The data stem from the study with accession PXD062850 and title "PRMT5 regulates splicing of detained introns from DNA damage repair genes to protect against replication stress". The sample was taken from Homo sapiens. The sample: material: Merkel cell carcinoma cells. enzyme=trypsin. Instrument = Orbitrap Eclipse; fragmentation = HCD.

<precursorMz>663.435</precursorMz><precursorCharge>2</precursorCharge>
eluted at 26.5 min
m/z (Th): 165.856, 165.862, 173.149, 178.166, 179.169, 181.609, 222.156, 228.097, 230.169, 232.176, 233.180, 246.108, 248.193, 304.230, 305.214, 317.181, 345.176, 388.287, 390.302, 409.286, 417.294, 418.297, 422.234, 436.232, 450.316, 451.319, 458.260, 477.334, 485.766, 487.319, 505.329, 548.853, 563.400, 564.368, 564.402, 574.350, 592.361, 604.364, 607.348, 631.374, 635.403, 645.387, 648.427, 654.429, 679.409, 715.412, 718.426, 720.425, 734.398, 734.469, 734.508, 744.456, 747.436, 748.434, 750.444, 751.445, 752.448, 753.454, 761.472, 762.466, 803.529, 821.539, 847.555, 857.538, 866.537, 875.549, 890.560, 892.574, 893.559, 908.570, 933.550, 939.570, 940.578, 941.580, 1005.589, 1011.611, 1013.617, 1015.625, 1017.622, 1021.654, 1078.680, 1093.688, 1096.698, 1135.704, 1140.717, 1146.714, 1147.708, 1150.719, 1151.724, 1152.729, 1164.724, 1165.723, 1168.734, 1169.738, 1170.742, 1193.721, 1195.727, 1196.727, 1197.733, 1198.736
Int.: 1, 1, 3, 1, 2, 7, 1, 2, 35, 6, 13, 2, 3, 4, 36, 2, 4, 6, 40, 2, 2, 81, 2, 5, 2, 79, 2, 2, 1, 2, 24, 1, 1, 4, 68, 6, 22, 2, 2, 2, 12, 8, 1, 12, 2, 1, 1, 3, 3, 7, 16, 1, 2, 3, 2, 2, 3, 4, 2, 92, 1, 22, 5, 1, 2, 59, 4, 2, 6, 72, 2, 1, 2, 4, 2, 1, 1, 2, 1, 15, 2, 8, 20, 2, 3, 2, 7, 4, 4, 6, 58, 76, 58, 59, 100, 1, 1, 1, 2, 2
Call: [TMTpro]-ISSAVLK[TMTpro]
Confidence in the match: fairly confident
Modified residues: a TMTpro tag on the N-terminus and a TMTpro tag on K7
Calculated monoisotopic mass: 1324.8575 Da
Intensity explained: 53%
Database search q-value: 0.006
Protein match: NADH dehydrogenase [ubiquinone] 1 alpha subcomplex subunit 8 (NDUFA8, P51970)
Measured neutral mass: 1324.855 Da
Fragment ions:
762.466 → b5
418.297 → b1
451.319 → y1
908.570 → y6
564.402 → y2
875.549 → b6
390.302 → a1
305.214 → cleaved tag
505.329 → b2
592.361 → b3
821.539 → y5
734.508 → y4
654.429 → p-H2O++
645.387 → b4-H2O
734.469 → a5
574.350 → b3-H2O
847.555 → a6
564.368 → a3
345.176 → internal-SSAV
890.560 → y6-H2O
487.319 → b2-H2O
477.334 → a2
228.097 → internal-SSA-H2O
246.108 → internal-SSA
744.456 → b5-H2O
803.529 → y5-H2O
857.538 → b6-H2O